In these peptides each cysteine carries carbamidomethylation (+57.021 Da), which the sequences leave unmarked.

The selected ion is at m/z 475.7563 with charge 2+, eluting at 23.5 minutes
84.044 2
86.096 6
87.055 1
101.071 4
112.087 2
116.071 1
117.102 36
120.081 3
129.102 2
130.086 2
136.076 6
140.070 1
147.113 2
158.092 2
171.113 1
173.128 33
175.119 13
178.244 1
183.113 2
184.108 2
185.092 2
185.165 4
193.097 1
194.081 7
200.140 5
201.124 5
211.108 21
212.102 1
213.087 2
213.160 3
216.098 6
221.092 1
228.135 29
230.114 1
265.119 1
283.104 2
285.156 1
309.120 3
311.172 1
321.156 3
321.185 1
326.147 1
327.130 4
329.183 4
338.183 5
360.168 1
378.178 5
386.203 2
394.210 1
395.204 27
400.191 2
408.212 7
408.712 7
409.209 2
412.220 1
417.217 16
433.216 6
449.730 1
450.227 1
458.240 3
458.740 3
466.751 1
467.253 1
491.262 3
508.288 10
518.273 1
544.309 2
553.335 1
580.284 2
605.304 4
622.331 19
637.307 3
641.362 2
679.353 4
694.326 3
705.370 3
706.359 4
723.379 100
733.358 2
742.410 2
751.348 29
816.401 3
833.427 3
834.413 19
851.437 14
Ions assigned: 84.04 imm(Q-NH3); 86.10 imm(L/I); 87.06 imm(N); 101.07 imm(Q); 112.09 imm(R-NH3); 136.08 imm(Y); 158.09 y1-NH3; 171.11 internal LG; 175.12 y1; 193.10 internal GY-CO; 200.14 a2; 211.11 b2-NH3; 212.10 internal QT-H2O; 216.10 internal TN; 221.09 internal GY; 228.14 b2; 230.11 internal QT; 285.16 internal NLG; 311.17 b3-H2O; 321.16 y2-NH3; 329.18 b3; 338.18 y2; 378.18 y3-NH3; 386.20 internal TNLG; 395.20 y3; 417.22 y7-H2O^2; 466.75 parent-H2O^2; 467.25 parent-H2O^2 iso1; 491.26 y4-NH3; 508.29 y4; 605.30 y5-NH3; 622.33 y5; 705.37 y6-H2O; 706.36 y6-NH3; 723.38 y6; 833.43 y7-H2O; 834.41 y7-NH3; 851.44 y7
Likeliest peptide: VQTNLGYR 99%
Modified residues: none
Calculated monoisotopic mass: 949.4981 Da
Error: -0.1 ppm
Bonds covered: 7 of 7
Order not fixed by the main ion series: none

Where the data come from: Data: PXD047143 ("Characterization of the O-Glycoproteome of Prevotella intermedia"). Origin (species): Prevotella intermedia ATCC 25611 = DSM 20706. Recorded for this sample: strain: ATCC 25611. Proteins were subjected to digestion with trypsin. The mass spectrometer used for acquisition was Orbitrap Fusion Lumos.